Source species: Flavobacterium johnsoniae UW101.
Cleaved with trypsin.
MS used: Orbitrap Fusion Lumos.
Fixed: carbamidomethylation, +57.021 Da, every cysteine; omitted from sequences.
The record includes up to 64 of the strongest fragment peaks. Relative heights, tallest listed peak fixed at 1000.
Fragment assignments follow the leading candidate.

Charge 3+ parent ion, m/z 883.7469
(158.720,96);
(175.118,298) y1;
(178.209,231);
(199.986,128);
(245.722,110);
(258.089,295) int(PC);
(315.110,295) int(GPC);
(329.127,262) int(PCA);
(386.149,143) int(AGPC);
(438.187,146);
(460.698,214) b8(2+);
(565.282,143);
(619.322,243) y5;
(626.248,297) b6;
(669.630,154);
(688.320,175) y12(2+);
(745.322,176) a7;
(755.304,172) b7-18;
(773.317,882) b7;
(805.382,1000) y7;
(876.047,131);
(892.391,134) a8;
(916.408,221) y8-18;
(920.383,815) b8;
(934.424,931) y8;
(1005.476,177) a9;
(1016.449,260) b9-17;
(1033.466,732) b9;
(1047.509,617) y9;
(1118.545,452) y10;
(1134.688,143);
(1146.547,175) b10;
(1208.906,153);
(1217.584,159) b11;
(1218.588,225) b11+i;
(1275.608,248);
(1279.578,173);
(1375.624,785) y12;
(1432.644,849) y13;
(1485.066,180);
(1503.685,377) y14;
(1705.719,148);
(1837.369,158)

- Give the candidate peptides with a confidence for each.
  HTESGNFFLLAGPCAIEGEEMALR
Match confidence: near certain, 99%

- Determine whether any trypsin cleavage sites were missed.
  No missed cleavages.